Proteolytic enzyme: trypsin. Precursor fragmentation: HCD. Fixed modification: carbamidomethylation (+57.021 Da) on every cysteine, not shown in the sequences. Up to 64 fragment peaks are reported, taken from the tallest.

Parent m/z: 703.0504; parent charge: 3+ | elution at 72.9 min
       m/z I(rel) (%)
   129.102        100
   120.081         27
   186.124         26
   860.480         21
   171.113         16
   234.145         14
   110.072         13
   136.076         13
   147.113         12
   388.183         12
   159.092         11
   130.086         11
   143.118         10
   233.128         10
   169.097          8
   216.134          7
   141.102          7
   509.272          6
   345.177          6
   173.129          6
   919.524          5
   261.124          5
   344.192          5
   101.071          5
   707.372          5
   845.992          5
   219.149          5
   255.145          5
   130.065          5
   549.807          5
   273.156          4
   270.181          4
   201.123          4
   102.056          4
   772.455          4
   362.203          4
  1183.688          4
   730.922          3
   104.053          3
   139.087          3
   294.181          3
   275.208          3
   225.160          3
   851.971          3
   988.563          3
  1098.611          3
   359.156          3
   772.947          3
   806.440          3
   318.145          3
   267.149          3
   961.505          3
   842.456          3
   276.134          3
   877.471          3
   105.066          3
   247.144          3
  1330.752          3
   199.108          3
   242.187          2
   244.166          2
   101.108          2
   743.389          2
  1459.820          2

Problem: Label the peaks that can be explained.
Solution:
147.113	y1
234.145	y2
362.203	y3
509.272	y4
860.480	y15 2+
961.505	y17 2+
186.124	b2
273.156	b3
388.183	b4
743.389	b14 2+
129.102	y1-H2O
130.086	y1-NH3
216.134	y2-H2O
344.192	y3-H2O
345.177	y3-NH3
851.971	y15-NH3 2+
169.097	b2-NH3
255.145	b3-H2O
318.145	int. PYG
101.071	Imm-Q
101.108	Imm-K
120.081	Imm-F
136.076	Imm-Y

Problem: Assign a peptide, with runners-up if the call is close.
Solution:
* GKSDPYGIIRVGNQIFQSK, 99%

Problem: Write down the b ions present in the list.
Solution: b2, b3, b4 and b14.

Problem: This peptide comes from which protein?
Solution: Extended synaptotagmin-2 (Esyt2, Q3TZZ7), residues 334 to 352.